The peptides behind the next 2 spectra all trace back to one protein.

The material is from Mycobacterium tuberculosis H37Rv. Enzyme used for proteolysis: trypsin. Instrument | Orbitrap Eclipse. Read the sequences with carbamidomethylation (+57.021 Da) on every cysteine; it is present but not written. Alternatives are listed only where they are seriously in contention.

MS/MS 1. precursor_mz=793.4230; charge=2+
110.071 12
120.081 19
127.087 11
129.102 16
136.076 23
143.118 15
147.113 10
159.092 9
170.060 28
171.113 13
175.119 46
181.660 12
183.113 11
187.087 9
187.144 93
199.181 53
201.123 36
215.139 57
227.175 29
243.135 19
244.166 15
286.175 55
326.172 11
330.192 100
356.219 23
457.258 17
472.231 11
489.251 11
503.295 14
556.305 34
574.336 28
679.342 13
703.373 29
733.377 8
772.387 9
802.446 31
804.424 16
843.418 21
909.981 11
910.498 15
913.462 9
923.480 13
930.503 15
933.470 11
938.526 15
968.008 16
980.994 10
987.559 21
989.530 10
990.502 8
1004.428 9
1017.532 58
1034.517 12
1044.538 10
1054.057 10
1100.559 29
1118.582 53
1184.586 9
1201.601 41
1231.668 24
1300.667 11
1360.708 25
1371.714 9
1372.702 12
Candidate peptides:
1. TIAVTGSIATDHLMR (99%)
Fragment assignments: 110.07: H immonium, 175.12: y1, 187.14: a2, 215.14: b2, 286.18: b3, 556.31: y4, 772.39: y6, 843.42: y7, 1100.56: y10, 1184.59: y11-17, 1201.60: y11, 1300.67: y12, 1371.71: y13
Likely co-fragmented peptide: IIELTSQVEALQSR (2+, m/z 793.94): 227.18: b2, 356.22: b3, 503.30: y4, 574.34: y5, 703.37: y6, 802.45: y7, 930.50: y8, 1017.53: y9, 1118.58: y10, 1231.67: y11, 1360.71: y12

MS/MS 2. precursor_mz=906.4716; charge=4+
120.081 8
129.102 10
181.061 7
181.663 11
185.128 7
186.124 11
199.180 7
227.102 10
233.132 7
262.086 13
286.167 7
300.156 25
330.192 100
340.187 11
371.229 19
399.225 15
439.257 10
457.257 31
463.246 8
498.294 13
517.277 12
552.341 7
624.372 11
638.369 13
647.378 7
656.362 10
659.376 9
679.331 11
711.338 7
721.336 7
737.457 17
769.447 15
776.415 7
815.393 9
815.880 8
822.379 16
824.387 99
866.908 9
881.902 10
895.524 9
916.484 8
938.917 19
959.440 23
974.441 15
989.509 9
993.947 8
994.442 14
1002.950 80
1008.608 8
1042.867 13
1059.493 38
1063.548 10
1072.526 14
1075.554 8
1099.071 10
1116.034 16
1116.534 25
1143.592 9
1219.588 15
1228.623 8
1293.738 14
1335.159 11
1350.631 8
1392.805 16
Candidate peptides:
1. LADVVSAIGKPELVIIGANDPEAMFLHTEECRK (99%)
Fragment assignments: 120.08: F immonium, 129.10: y1-18, 185.13: b2, 186.12: internal-GK, 227.10: internal-PE, 300.16: b3, 340.19: internal-PEL, 371.23: a4, 399.23: b4, 439.26: internal-PELV, 463.25: y3, 498.29: b5, 552.34: internal-PELVI, 638.37: b13-18^2, 647.38: b13^2, 656.36: b7, 711.34: y11^2, 721.34: y5, 769.45: b8, 815.88: y13-17^2, 822.38: y6, 824.39: y13^2, 881.90: y14^2, 938.92: y15^2, 959.44: y7, 974.44: y16^2, 993.95: y17-18^2, 994.44: y17-17^2, 1002.95: y17^2, 1059.49: y18^2, 1072.53: y8, 1075.55: y29^3, 1116.03: y19^2, 1116.53: y19^2 M+1, 1219.59: y9, 1293.74: b13, 1335.16: y23^2, 1350.63: y10, 1392.81: b14

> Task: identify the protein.
Adenosine kinase (adoK, P9WID5).

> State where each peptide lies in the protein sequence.
TIAVTGSIATDHLMR (2-16), LADVVSAIGKPELVIIGANDPEAMFLHTEECRK (129-161).

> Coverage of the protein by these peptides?
48 out of 324 residues (15%).